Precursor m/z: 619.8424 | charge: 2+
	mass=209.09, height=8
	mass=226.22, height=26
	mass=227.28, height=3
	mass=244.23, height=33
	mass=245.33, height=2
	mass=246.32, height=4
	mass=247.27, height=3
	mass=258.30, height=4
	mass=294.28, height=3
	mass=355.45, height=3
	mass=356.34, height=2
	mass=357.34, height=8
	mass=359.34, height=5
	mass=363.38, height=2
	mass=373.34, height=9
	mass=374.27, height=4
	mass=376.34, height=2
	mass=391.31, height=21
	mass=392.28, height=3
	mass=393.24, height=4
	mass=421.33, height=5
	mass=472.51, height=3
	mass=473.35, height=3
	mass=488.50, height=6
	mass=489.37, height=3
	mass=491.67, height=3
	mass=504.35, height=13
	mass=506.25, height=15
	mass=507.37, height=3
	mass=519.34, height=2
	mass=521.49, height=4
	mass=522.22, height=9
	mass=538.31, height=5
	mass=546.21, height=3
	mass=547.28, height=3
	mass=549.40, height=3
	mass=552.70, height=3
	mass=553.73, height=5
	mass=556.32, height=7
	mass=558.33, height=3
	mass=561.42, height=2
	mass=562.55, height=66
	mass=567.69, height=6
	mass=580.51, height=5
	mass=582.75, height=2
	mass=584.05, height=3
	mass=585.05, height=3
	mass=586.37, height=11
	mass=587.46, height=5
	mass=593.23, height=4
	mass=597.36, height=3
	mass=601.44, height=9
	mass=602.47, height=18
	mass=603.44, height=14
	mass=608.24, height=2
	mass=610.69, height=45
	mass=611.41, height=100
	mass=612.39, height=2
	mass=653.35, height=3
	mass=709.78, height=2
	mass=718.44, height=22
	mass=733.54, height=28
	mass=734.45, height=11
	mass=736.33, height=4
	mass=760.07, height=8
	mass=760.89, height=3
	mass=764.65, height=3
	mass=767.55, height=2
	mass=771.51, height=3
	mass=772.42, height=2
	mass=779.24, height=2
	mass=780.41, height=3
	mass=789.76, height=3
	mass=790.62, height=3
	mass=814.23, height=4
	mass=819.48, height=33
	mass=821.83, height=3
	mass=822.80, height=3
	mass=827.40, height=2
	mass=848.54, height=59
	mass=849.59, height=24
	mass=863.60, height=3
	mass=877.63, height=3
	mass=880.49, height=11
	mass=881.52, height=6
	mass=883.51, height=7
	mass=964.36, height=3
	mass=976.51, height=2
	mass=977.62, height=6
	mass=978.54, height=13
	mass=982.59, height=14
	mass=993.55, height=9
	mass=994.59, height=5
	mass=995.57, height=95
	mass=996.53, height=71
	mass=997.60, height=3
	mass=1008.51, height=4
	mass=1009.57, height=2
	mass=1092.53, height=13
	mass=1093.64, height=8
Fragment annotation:
* 246.32 = y2 +VK
* 359.34 = y3 +I
* 472.51 = y4 +I
* 586.37 = y5 +N
* 733.54 = y6 +F
* 848.54 = y7 +D
* 995.57 = y8 +F
* 562.55 = y9++ +K
* 244.23 = b2 +DK
* 391.31 = b3 +F
* 506.25 = b4 +D
* 653.35 = b5 +F
* 880.49 = b7 +NI
* 993.55 = b8 +I
* 1092.53 = b9 +V
* 977.62 = y8-H2O
* 978.54 = y8-NH3
* 226.22 = b2-H2O
* 373.34 = b3-H2O
* 976.51 = b8-NH3
* 610.69 = precursor-H2O++
* 392.28 = b3 isotope
* 507.37 = b4 isotope
* 587.46 = y5 isotope
* 734.45 = y6 isotope
* 849.59 = y7 isotope
* 881.52 = b7 isotope
* 994.59 = b8 isotope
* 996.53 = y8 isotope
* 1093.64 = b9 isotope
Possible identities:
- DKFDFNIIVK	99%
PTMs: none | Molecular formula: C59H91N13O16 | Matched intensity: 58% | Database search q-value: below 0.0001

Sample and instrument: The proteins underwent trypsin digestion. Fragment masses are of low resolution, good to about 0.5 m/z.